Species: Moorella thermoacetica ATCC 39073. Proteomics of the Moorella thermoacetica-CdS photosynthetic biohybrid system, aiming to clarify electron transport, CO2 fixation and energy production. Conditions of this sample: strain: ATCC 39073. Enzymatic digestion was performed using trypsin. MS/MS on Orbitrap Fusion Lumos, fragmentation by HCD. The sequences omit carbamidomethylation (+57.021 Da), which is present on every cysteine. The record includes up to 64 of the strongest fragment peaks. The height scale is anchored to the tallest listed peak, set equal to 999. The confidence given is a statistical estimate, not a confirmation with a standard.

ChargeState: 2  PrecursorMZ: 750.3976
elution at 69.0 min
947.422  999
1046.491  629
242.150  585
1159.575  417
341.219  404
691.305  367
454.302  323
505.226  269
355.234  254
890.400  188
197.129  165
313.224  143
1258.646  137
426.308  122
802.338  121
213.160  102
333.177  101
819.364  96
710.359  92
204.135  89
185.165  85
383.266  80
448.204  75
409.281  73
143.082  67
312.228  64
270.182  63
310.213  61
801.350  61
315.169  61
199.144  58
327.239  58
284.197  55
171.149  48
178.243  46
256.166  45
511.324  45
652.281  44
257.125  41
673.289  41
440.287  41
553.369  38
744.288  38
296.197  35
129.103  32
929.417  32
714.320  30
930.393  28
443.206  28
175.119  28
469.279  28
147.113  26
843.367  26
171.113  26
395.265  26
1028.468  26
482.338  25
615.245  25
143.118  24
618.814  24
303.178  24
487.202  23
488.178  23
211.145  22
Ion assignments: 147.113 -> y1, 204.135 -> y2, 333.177 -> y3, 448.204 -> y4, 505.226 -> y5, 691.305 -> y6, 819.364 -> y7, 890.400 -> y8, 947.422 -> y9, 1046.491 -> y10, 1159.575 -> y11, 1258.646 -> y12, 143.082 -> b2, 242.150 -> b3, 341.219 -> b4, 454.302 -> b5, 553.369 -> b6, 129.103 -> y1-H2O, 315.169 -> y3-H2O, 673.289 -> y6-H2O, 801.350 -> y7-H2O, 802.338 -> y7-NH3, 929.417 -> y9-H2O, 930.393 -> y9-NH3, 313.224 -> a4, 426.308 -> a5, 143.118 -> AV-CO internal, 171.113 -> AV internal, 171.149 -> VV-CO internal, 185.165 -> VL-CO internal, 199.144 -> VV internal, 213.160 -> VL internal, 257.125 -> GAQ internal, 270.182 -> AVV internal, 312.228 -> VVL internal, 383.266 -> AVVL internal, 443.206 -> GAQW internal, 488.178 -> WGDE internal
Peptide call: AAVVLVGAQWGDEGK (firm, 99%)
Modified residues: none; Elemental formula: C67H106N18O21; Calculated monoisotopic mass: 1498.7780 Da; Matched intensity: 82%; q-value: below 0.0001; Observed mass: 1498.781 Da